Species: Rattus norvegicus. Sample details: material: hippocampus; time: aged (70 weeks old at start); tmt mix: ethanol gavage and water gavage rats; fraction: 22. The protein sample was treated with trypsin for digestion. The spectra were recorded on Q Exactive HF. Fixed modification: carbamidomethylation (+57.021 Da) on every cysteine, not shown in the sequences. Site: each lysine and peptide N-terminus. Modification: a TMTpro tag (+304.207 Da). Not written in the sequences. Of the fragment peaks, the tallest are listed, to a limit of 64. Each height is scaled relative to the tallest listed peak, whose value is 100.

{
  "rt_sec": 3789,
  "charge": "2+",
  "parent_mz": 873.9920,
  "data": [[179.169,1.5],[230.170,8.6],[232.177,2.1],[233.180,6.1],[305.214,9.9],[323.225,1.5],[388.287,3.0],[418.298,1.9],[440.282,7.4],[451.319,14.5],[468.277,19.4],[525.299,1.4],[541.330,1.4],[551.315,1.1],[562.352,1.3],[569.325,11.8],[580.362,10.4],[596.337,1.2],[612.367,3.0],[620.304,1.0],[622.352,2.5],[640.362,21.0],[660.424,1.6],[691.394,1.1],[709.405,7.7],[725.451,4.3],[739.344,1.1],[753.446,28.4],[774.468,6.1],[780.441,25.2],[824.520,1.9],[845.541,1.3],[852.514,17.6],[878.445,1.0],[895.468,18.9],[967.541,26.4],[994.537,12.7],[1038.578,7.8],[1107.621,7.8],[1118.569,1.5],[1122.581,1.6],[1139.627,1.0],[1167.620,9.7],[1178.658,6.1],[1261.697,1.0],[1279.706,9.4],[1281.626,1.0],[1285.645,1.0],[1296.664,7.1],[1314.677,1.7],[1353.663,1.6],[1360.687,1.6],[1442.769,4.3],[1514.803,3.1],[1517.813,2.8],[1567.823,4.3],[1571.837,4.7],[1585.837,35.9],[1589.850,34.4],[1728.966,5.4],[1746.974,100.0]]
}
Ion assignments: {"1746.974": "parent+", "753.446": "b(4)+", "967.541": "b(6)+", "780.441": "y(4)+", "640.362": "b(3)+", "468.277": "b(1)+", "895.468": "y(5)+", "852.514": "b(5)+", "451.319": "y(1)+", "994.537": "y(6)+", "569.325": "b(2)+", "580.362": "y(2)+", "305.214": "whole tag", "1167.620": "b(8)+", "1279.706": "y(9)+", "1038.578": "b(7)+", "1107.621": "y(7)+", "709.405": "y(3)+", "440.282": "a(1)+", "1296.664": "b(9)+", "1178.658": "y(8)+", "725.451": "a(4)+", "612.367": "a(3)+", "622.352": "b(3)-H2O+", "824.520": "a(5)+", "541.330": "a(2)+", "562.352": "y(2)-H2O+", "691.394": "y(3)-H2O+", "551.315": "b(2)-H2O+", "1139.627": "a(8)+", "878.445": "y(5)-NH3+", "1261.697": "y(9)-H2O+"}
Proposed peptide: YTALVDAEEK
Match confidence: 0.99
Molecular formula: C66[13C]14H129N13[15N]4O25
Monoisotopic mass: 1745.9697 Da
Error: -0.1 ppm
Share of listed intensity explained: 74%
Measured neutral mass: 1745.969 Da
Residues whose order the peaks leave open: none